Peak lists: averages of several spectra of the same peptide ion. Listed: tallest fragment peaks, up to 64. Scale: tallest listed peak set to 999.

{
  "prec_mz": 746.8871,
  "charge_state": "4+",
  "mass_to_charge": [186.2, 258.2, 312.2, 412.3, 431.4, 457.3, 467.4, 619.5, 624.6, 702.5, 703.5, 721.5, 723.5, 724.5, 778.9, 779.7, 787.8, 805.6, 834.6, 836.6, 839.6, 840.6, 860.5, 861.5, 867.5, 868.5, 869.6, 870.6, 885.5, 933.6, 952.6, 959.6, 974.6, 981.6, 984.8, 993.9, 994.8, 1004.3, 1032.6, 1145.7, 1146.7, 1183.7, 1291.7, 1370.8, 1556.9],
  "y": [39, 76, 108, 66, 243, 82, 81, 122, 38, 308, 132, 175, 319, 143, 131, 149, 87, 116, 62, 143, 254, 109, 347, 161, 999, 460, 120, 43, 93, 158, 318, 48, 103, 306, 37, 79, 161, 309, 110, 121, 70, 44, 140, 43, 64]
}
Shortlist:
  RIADYTFIPVDHGEGLQVLHYEVGQK: 90%
Mods: none
Elemental formula: C136H206N36O40
Calculated monoisotopic mass: 2983.5192 Da
Backbone bonds with an ion: 10 of 25
Order taken from the database: R1-Y5, T6-F7, I8-D11, G13-E14, L16-L19, Y21-E22, G24-K26
What each peak is: b7 at 867.5, b7 isotope at 868.5, y7 at 860.5, y6 at 723.5, a8 at 952.6, b6-H2O at 702.5, a7 at 839.6, y4 at 431.4, y7 isotope at 861.5, b15(2+) at 836.6, y6 isotope at 724.5, b11 at 1291.7, b6-H2O isotope at 703.5, y14(2+) at 778.9, b5 at 619.5, b23(3+) at 885.5, y18-H2O(2+) at 993.9, y2-NH3 at 258.2, y14 at 1556.9, y12 at 1370.8

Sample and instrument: Source species: Zea mays. Ion dissociation was performed by HCD. Fragment masses are of low resolution, good to about 0.5 m/z.